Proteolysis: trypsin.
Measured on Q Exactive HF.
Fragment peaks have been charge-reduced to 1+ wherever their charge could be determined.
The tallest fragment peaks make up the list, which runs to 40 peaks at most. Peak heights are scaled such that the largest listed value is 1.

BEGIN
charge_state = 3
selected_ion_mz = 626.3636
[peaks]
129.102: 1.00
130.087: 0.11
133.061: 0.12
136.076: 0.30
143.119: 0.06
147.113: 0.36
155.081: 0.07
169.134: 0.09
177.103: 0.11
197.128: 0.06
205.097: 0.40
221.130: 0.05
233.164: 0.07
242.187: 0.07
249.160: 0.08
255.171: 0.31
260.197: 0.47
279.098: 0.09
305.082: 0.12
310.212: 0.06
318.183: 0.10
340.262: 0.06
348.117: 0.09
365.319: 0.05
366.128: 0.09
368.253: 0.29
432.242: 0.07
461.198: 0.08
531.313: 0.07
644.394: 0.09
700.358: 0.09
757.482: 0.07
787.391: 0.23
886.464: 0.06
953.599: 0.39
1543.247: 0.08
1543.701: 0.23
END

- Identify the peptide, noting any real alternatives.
  FGLYDSIKPVLLVGDLK (prob. 99%)

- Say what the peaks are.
  147.113	y1
260.197	y2
432.242	y4
531.313	y5
644.394	y6
757.482	y7
953.599	y9
205.097	b2
318.183	b3
129.102	y1-H2O
130.087	y1-NH3
242.187	y2-H2O
177.103	a2
169.134	int(PV-CO)
197.128	int(PV)
279.098	int(YD)
310.212	int(PVL)
348.117	int(YDS-H2O)
366.128	int(YDS)
136.076	immonium Y

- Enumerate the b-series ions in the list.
  b2 and b3.

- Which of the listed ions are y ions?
  y1, y2, y4, y5, y6, y7 and y9.